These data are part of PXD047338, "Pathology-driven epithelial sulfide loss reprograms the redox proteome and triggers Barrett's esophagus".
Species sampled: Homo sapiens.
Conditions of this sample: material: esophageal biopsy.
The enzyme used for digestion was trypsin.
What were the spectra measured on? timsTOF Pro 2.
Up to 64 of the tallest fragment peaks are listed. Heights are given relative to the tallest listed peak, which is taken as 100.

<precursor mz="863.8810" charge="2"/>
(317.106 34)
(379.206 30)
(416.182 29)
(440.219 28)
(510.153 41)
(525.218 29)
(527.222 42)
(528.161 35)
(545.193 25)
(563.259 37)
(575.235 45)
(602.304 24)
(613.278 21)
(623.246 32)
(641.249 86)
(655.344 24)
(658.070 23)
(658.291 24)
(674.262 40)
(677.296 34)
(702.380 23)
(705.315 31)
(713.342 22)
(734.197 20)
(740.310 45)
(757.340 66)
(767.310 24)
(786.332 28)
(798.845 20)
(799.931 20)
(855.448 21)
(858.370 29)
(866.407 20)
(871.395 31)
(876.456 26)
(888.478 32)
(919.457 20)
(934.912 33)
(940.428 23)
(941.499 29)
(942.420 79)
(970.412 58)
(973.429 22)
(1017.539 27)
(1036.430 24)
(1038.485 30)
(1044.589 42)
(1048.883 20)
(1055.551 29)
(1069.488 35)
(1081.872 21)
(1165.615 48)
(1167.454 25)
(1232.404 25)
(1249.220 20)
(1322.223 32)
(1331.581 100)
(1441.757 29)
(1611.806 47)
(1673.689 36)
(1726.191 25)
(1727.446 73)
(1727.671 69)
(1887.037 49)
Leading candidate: NNSNDIVNAIM[Oxidation]ELTM[Dioxidation]
Estimated confidence: possible, 40%
Labelled peaks: internal SND at 317.106, y(4) at 525.218, b(5)-NH3 at 528.161, b(5) at 545.193, b(6)-NH3 at 641.249, b(7)-NH3 at 740.310, b(7) at 757.340, b(8) at 871.395, b(9) at 942.420, y(8) at 970.412, b(10)-NH3 at 1038.485, y(9) at 1069.488, b(12) at 1331.581